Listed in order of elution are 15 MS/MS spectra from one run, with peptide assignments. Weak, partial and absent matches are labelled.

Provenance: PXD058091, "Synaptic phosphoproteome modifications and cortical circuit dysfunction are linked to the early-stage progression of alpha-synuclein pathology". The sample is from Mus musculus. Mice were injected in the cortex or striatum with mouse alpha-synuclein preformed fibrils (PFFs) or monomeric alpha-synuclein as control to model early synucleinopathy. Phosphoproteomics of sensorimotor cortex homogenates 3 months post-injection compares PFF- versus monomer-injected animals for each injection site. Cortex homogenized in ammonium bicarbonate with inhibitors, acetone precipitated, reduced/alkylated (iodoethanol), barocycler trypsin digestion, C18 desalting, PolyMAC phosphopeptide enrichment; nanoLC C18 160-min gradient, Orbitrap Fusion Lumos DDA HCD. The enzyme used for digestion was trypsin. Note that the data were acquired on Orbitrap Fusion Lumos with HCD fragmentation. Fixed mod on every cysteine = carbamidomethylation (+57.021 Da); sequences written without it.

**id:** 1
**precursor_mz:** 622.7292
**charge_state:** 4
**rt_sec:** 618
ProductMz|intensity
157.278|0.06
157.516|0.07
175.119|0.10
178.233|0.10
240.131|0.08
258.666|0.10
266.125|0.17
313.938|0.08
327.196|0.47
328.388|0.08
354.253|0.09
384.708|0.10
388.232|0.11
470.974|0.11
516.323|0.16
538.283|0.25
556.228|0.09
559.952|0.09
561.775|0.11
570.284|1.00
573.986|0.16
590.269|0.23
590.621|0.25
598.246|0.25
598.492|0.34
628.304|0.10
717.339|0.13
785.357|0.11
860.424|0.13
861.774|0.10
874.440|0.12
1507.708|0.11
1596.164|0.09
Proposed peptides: {"DDSHS(ph)AEDS(ph)EDEKDDHKNVR": "30%", "DDS(ph)HSAEDS(ph)EDEKDDHKNVR": "30%", "DDS(ph)HS(ph)AEDSEDEKDDHKNVR": "30%"}
Observed mass: 2486.888 Da
Fragment ions, assuming the first: 175.12 -> y1, 258.67 -> y4 2+, 327.20 -> y5 2+, 384.71 -> y6 2+, 388.23 -> y3, 516.32 -> y4, 556.23 -> y13 3+, 628.30 -> y10 2+

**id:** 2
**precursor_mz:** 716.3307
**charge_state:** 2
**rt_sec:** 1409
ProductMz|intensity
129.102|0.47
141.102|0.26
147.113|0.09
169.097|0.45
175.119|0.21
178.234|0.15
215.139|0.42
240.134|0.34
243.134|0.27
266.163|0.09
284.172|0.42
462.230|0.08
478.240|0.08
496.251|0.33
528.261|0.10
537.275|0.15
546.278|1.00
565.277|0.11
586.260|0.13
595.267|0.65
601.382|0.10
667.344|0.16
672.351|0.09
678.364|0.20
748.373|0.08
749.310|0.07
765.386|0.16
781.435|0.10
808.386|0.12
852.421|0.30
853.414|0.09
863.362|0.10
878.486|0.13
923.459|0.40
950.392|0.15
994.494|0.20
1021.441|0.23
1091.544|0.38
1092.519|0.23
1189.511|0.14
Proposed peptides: {"LEPAASSLS(ph)PDHK": "99%"}
Modifications: phosphorylation on S9; Observed mass: 1430.647 Da
Fragment ions: 129.10 -> y1-H2O, 141.10 -> int PA-CO, 147.11 -> y1, 169.10 -> int PA, 215.14 -> a2, 240.13 -> int PAA, 243.13 -> b2, 266.16 -> y2-H2O, 284.17 -> y2, 462.23 -> y9-H3PO4 2+, 478.24 -> y4-H2O, 496.25 -> y4, 546.28 -> y11-H3PO4 2+, 565.28 -> y5-H3PO4, 586.26 -> y11-H2O 2+, 595.27 -> y11 2+, 667.34 -> prec-H3PO4 2+, 678.36 -> y6-H3PO4, 765.39 -> y7-H3PO4, 852.42 -> y8-H3PO4, 863.36 -> y7, 923.46 -> y9-H3PO4, 950.39 -> y8, 994.49 -> y10-H3PO4, 1021.44 -> y9, 1091.54 -> y11-H3PO4, 1189.51 -> y11

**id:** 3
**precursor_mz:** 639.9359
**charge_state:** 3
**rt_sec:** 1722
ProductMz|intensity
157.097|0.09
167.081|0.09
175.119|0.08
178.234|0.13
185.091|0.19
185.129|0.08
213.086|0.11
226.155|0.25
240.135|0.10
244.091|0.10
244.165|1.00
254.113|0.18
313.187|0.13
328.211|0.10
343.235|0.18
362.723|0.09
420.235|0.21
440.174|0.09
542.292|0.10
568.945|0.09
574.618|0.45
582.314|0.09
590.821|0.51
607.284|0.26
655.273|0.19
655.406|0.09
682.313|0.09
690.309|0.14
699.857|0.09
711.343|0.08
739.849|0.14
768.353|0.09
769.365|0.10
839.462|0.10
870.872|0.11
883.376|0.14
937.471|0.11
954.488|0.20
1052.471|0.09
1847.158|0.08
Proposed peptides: {"S(ph)PSADQSLDDS(ph)PSKVPK": "65%", "SPS(ph)ADQSLDDS(ph)PSKVPK": "20%", "SPSADQS(ph)LDDS(ph)PSKVPK": "10%"}
Observed mass: 1916.786 Da
Fragment ions, assuming the first: 157.10 -> int PS-CO, 167.08 -> b2-H3PO4, 185.09 -> int PS, 226.16 -> y2-H2O, 244.09 -> int DQ, 244.17 -> y2, 254.11 -> b3-H3PO4, 313.19 -> int PSK, 328.21 -> y6 2+, 343.24 -> y3, 362.72 -> y7-H3PO4 2+, 420.24 -> y8-H3PO4 2+, 440.17 -> b5-H3PO4, 655.27 -> b7-H3PO4, 655.41 -> y6, 682.31 -> y12-NH3 2+, 768.35 -> b8-H3PO4, 839.46 -> y8-H3PO4, 883.38 -> b9-H3PO4, 954.49 -> y9-H3PO4, 1052.47 -> y9

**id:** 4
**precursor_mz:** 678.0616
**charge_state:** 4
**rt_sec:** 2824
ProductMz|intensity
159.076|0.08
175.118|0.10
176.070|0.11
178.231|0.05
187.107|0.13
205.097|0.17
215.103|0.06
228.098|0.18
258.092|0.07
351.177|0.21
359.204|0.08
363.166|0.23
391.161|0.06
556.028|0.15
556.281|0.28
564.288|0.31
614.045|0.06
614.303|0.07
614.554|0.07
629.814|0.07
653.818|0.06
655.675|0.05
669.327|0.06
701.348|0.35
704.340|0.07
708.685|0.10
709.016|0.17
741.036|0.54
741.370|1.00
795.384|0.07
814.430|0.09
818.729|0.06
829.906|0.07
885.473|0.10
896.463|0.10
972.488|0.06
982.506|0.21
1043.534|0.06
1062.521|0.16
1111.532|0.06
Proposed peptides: {"SAS(ph)YPCATPRPGAPETTALHGGFQR": "80%", "S(ph)ASYPCATPRPGAPETTALHGGFQR": "5%"}
Observed mass: 2708.217 Da
Fragment ions, assuming the first: 159.08 -> b2, 175.12 -> y1, 205.10 -> int GF, 228.10 -> b3-H3PO4, 258.09 -> int PC, 351.18 -> y6 2+, 391.16 -> b4-H3PO4, 564.29 -> y5, 701.35 -> y6, 708.69 -> y20 3+, 709.02 -> y20 3+ iso1, 741.04 -> y21 3+, 741.37 -> y21 3+ iso1, 795.38 -> y22 3+, 814.43 -> y7, 885.47 -> y8, 896.46 -> y17 2+, 982.51 -> y19 2+, 1062.52 -> y20 2+

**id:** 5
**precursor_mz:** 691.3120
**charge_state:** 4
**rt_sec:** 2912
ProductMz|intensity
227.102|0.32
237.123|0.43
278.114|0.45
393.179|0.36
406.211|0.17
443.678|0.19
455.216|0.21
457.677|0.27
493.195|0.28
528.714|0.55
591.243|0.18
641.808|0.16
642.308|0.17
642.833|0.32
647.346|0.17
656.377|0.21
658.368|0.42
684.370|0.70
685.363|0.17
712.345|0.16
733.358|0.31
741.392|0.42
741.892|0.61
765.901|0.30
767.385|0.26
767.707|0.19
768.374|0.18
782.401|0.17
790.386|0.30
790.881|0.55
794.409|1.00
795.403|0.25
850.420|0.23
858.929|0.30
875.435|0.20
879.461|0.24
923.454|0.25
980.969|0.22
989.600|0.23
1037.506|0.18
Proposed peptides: {"YNSPELDEEGYSIRPEEPGS(ph)TKGK": "50%", "YNSPELDEEGYSIRPEEPGST(ph)KGK": "35%"}
Observed mass: 2761.219 Da
Fragment ions, assuming the first: 278.11 -> b2, 455.22 -> int PELD, 591.24 -> b5, 656.38 -> y7-H3PO4, 684.37 -> y13-H3PO4 2+, 733.36 -> y13 2+, 765.90 -> y14-H3PO4 2+, 794.41 -> y15-H3PO4 2+, 858.93 -> y16-H3PO4 2+, 923.45 -> y17-H3PO4 2+, 980.97 -> y18-H3PO4 2+, 1037.51 -> y19-H3PO4 2+

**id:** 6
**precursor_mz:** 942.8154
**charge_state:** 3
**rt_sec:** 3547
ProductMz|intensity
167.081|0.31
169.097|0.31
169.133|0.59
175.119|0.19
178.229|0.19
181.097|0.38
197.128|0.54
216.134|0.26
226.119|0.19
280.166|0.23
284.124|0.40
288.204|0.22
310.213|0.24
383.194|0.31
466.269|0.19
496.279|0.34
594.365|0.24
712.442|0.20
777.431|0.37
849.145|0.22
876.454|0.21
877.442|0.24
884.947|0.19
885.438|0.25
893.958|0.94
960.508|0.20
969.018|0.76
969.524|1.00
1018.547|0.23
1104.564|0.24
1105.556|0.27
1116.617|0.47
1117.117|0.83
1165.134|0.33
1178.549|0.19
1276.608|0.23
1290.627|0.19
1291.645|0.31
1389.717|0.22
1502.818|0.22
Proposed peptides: {"TSAAS(ph)PPVVPSAEQPRPIVEEELSKK": "30%", "T(ph)SAASPPVVPSAEQPRPIVEEELSKK": "15%", "TS(ph)AASPPVVPSAEQPRPIVEEELSKK": "15%"}
Observed mass: 2825.424 Da
Fragment ions, assuming the first: 960.51 -> y17-NH3 2+, 969.02 -> y17 2+, 969.52 -> y17 2+ iso1, 1018.55 -> y18 2+, 1116.62 -> y20 2+, 1117.12 -> y20 2+ iso1, 1165.13 -> y21 2+, 1276.61 -> b24 2+

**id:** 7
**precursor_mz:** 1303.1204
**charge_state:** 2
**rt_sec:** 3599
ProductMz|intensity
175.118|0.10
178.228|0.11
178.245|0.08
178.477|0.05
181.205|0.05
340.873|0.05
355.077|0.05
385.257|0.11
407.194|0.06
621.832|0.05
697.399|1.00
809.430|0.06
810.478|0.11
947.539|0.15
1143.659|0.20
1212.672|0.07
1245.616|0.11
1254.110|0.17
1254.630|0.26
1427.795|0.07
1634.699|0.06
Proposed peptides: {"SVYGVTDETQSQS(ph)PVHIPSQPIR": "80%", "SVYGVTDETQS(ph)QSPVHIPSQPIR": "5%"}
Observed mass: 2604.226 Da
Fragment ions, assuming the first: 175.12 -> y1, 385.26 -> y3, 407.19 -> b4, 697.40 -> y6, 810.48 -> y7, 947.54 -> y8, 1143.66 -> y10, 1212.67 -> y11-H3PO4, 1254.11 -> prec-H3PO4 2+

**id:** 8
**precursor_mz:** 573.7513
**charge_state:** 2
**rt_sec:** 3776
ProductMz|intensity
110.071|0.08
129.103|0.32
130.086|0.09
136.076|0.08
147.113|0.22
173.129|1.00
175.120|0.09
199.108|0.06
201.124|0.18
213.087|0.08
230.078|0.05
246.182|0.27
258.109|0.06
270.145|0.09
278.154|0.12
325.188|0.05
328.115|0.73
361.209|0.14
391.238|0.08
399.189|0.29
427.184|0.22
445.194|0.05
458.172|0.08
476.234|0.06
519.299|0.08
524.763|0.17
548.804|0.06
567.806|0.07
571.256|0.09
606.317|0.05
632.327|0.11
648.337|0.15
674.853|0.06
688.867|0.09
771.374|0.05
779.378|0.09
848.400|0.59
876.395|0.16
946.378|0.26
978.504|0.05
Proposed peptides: {"SIS(ph)MEQLMK": "99%"}
Modifications: phosphorylation on S3; Observed mass: 1145.488 Da
Fragment ions: 129.10 -> y1-H2O, 130.09 -> y1-NH3, 147.11 -> y1, 173.13 -> a2, 201.12 -> b2, 258.11 -> int EQ, 270.15 -> b3-H3PO4, 278.15 -> y2, 391.24 -> y3, 519.30 -> y4, 524.76 -> prec-H3PO4 2+, 648.34 -> y5, 771.37 -> b7-H3PO4, 779.38 -> y6, 848.40 -> y7-H3PO4, 946.38 -> y7

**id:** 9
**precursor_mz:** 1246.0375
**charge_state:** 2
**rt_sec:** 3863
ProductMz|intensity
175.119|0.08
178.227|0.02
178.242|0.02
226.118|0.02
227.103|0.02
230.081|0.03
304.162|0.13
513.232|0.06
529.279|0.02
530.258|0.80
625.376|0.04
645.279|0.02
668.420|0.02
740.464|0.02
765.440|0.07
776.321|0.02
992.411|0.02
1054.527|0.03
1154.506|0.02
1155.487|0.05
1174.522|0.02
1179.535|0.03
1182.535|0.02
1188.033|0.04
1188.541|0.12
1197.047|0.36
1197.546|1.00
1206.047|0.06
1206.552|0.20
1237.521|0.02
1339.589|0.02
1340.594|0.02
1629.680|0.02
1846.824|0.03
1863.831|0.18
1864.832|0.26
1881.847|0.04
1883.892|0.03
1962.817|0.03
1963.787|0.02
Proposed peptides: {"LQNLRAS(ph)CEALYSEMDPEER": "90%"}
Modifications: phosphorylation on S7; Observed mass: 2490.060 Da
Fragment ions: 175.12 -> y1, 227.10 -> int PE, 304.16 -> y2, 513.23 -> y4-NH3, 530.26 -> y4, 625.38 -> b5, 645.28 -> y5, 765.44 -> b7-H3PO4, 776.32 -> y6, 992.41 -> y8, 1054.53 -> b9-H3PO4, 1197.05 -> prec-H3PO4 2+, 1197.55 -> prec-H3PO4 2+ iso1, 1237.52 -> prec-NH3 2+, 1339.59 -> y11, 1340.59 -> y11 iso1, 1863.83 -> b16-H3PO4, 1864.83 -> b16-H3PO4 iso1

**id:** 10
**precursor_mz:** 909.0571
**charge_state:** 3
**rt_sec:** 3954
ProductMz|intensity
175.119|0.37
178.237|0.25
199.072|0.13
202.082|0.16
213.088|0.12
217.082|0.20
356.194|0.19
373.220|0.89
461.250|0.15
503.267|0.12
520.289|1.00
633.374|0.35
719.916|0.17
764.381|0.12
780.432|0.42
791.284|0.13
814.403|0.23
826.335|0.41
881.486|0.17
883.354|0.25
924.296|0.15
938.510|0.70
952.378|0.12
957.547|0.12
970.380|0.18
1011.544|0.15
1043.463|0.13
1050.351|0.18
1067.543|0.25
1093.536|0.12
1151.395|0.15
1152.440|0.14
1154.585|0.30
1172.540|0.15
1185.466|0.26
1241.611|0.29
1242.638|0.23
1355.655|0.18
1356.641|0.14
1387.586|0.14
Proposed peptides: {"(pyro)-QGSRES(ph)TDGSTNSNSSEGTFIFPTR": "45%", "(pyro)-QGS(ph)RESTDGSTNSNSSEGTFIFPTR": "40%", "(pyro)-QGSREST(ph)DGSTNSNSSEGTFIFPTR": "10%"}
Observed mass: 2724.149 Da
Fragment ions, assuming the first: 175.12 -> y1, 199.07 -> int TD-H2O, 202.08 -> int NS, 217.08 -> int TD, 356.19 -> y3-NH3, 373.22 -> y3, 461.25 -> y8-NH3 2+, 503.27 -> y4-NH3, 520.29 -> y4, 633.37 -> y5, 780.43 -> y6, 791.28 -> b7-H2O, 826.34 -> b8-H3PO4, 881.49 -> y7, 883.35 -> b9-H3PO4, 924.30 -> b8, 938.51 -> y8, 970.38 -> b10-H3PO4, 1050.35 -> b10-H2O, 1067.54 -> y9, 1151.40 -> b11-H2O, 1154.59 -> y10, 1185.47 -> b12-H3PO4, 1241.61 -> y11, 1355.66 -> y12

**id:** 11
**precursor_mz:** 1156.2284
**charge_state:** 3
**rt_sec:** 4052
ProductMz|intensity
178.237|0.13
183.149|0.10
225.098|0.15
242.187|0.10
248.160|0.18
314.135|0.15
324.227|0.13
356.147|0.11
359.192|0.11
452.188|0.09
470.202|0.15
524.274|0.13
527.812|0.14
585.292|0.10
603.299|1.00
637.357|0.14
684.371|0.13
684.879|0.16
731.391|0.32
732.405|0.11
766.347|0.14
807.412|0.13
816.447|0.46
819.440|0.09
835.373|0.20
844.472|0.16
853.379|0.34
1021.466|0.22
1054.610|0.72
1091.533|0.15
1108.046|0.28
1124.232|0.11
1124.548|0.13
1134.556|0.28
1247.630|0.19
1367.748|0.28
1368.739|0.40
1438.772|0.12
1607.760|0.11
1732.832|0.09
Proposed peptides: {"HSGTSPQASPALLTEEGS(ph)PTAPTDPILKPEETK": "75%", "HSGTSPQASPALLTEEGSPT(ph)APTDPILKPEETK": "5%", "HSGTSPQASPALLT(ph)EEGSPTAPTDPILKPEETK": "5%"}
Observed mass: 3465.663 Da
Fragment ions, assuming the first: 225.10 -> b2, 242.19 -> int LK, 248.16 -> y2, 314.14 -> int PTD, 324.23 -> int PIL, 356.15 -> int PEE, 359.19 -> y3-H2O, 452.19 -> b5-H2O, 470.20 -> b5, 524.27 -> int PTDPI, 527.81 -> y9 2+, 585.29 -> y5-H2O, 603.30 -> y5, 637.36 -> int PTDPIL, 684.37 -> y12 2+, 684.88 -> y12 2+ iso1, 731.39 -> y6, 766.35 -> b8, 835.37 -> b9-H2O, 844.47 -> y7, 853.38 -> b9, 1021.47 -> b11, 1054.61 -> y9, 1134.56 -> b12, 1247.63 -> b13, 1367.75 -> y12, 1438.77 -> y13, 1732.83 -> b18-H3PO4

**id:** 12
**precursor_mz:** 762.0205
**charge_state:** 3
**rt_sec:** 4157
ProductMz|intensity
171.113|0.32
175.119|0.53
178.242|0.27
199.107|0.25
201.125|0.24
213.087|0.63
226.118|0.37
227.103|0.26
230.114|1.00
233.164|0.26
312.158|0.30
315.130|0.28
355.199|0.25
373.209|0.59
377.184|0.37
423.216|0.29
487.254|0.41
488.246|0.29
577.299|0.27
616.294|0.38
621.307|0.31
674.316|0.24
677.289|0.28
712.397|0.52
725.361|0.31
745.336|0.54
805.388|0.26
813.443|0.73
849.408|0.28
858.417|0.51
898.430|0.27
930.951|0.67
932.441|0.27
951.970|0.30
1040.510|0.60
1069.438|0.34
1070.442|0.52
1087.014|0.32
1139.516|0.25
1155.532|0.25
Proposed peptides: {"TQFLSPTQNES(ph)LLEENPEK": "90%", "TQFLSPT(ph)QNESLLEENPEK": "5%"}
Modifications: phosphorylation on S11; Observed mass: 2283.040 Da
Fragment ions, assuming the first: 213.09 -> b2-NH3, 230.11 -> b2, 355.20 -> y3-H2O, 373.21 -> y3, 377.18 -> b3, 487.25 -> y4, 577.30 -> b5, 616.29 -> y5, 745.34 -> y6, 805.39 -> y14-H3PO4 2+, 858.42 -> y7

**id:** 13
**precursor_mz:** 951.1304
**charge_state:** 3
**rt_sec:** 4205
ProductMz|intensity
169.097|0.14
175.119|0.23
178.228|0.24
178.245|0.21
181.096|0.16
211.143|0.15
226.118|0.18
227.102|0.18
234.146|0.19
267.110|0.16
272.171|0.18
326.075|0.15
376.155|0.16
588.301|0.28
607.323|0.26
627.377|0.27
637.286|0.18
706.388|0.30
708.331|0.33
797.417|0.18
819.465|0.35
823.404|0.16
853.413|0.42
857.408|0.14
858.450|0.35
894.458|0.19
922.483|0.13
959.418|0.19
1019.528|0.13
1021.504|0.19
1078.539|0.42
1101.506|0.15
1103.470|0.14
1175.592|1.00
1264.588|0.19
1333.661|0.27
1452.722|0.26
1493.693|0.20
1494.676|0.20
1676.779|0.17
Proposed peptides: {"IVEHQVLMKT(ph)VCGTPGYCAPEILR": "90%"}
Modifications: phosphorylation on T10; Observed mass: 2850.369 Da
Fragment ions: 169.10 -> int AP, 175.12 -> y1, 227.10 -> int PE, 267.11 -> int EH, 588.30 -> y10 2+, 607.32 -> b5, 627.38 -> y5, 706.39 -> b6, 819.47 -> b7, 858.45 -> y7, 1021.50 -> y8, 1078.54 -> y9, 1175.59 -> y10, 1333.66 -> y12, 1493.69 -> y13, 1676.78 -> b14

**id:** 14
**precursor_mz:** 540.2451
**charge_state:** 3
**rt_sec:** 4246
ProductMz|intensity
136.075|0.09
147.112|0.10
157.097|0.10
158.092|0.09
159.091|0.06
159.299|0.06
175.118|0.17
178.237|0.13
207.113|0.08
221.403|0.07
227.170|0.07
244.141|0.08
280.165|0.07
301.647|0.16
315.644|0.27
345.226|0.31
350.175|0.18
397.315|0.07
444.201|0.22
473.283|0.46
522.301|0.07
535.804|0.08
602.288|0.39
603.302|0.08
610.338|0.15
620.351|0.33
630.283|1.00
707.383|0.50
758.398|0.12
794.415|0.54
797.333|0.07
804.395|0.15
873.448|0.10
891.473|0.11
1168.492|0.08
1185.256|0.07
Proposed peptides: {"SRMS(ph)WPSSFQGLR": "85%", "S(ph)RMSWPSSFQGLR": "10%"}
Modifications: phosphorylation on S4; Observed mass: 1617.713 Da
Fragment ions, assuming the first: 158.09 -> y1-NH3, 159.09 -> immonium W, 175.12 -> y1, 244.14 -> b2, 315.64 -> b5-H3PO4 2+, 345.23 -> y3, 444.20 -> b4-H3PO4, 473.28 -> y4, 620.35 -> y5, 630.28 -> b5-H3PO4, 707.38 -> y6, 794.42 -> y7, 873.45 -> y8-H2O, 891.47 -> y8

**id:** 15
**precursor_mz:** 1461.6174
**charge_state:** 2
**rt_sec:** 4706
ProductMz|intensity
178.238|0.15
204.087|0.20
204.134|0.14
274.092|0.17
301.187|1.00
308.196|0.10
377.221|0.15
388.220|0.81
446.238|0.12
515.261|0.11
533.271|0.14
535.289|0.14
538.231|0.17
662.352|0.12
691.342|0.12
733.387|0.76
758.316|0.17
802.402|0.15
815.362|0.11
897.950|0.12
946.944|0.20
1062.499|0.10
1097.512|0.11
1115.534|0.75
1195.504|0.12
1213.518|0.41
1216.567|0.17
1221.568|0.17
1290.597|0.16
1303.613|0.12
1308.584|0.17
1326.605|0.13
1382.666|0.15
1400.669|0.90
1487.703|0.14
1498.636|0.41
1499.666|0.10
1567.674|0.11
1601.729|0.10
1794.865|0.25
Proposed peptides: {"GYSYFTGSS(ph)PPLSPSTPSES(ph)PTFSPGK": "40%", "GYS(ph)YFTGSSPPLSPSTPSES(ph)PTFSPGK": "30%", "GYSYFT(ph)GSSPPLSPSTPSES(ph)PTFSPGK": "10%", "GYSYFTGS(ph)SPPLSPSTPSES(ph)PTFSPGK": "10%"}
Observed mass: 2921.220 Da
Fragment ions, assuming the first: 204.13 -> y2, 301.19 -> y3, 308.20 -> int PPL, 388.22 -> y4, 535.29 -> y5, 733.39 -> y7, 758.32 -> b7-H2O, 802.40 -> y8-H3PO4, 897.95 -> y18-H3PO4 2+, 946.94 -> y18 2+, 1115.53 -> y11-H3PO4, 1195.50 -> y11-H2O, 1213.52 -> y11, 1303.61 -> y13-H3PO4, 1326.61 -> b13-H3PO4, 1400.67 -> y14-H3PO4, 1487.70 -> y15-H3PO4, 1498.64 -> y14, 1567.67 -> y15-H2O